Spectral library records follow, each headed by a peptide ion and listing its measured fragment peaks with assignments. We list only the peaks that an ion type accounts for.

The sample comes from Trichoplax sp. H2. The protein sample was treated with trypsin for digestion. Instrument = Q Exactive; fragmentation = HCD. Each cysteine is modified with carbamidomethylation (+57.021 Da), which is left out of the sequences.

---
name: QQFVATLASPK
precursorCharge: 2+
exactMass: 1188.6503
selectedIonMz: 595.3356
peaks:
- [84.045, 90, "immonium Q-NH3"]
- [84.081, 30, "immonium K-NH3"]
- [86.097, 279, "immonium L/I"]
- [101.071, 51, "a(1)"]
- [120.081, 629, "immonium F"]
- [129.103, 90, "y(1)-H2O"]
- [130.087, 23, "y(1)-NH3"]
- [147.113, 56, "y(1)"]
- [239.113, 110, "b(2)-H2O"]
- [240.097, 140, "b(2)-NH3"]
- [244.165, 223, "y(2)"]
- [318.181, 999, "int. FVA"]
- [331.195, 38, "y(3)"]
- [387.165, 116, "b(3)-NH3"]
- [586.325, 145, "prec-H2O++"]
- [616.365, 52, "y(6)"]
- [687.409, 212, "y(7)"]
- [786.472, 96, "y(8)"]
- [933.542, 84, "y(9)"]
Certainty: very likely

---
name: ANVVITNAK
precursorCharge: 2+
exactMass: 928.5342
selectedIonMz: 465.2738
peaks:
- [72.081, 162, "immonium V"]
- [74.061, 60, "immonium T"]
- [84.081, 279, "immonium K-NH3"]
- [86.097, 999, "immonium L/I"]
- [129.102, 280, "y(1)-H2O"]
- [130.086, 194, "y(1)-NH3"]
- [147.113, 181, "y(1)"]
- [158.092, 33, "a(2)"]
- [169.060, 98, "b(2)-NH3"]
- [186.087, 324, "b(2)"]
- [200.139, 23, "y(2)-H2O"]
- [201.124, 18, "y(2)-NH3"]
- [218.149, 93, "y(2)"]
- [285.155, 85, "b(3)"]
- [332.191, 25, "y(3)"]
- [433.240, 36, "y(4)"]
- [546.327, 140, "y(5)"]
- [645.389, 70, "y(6)"]
Certainty: near certain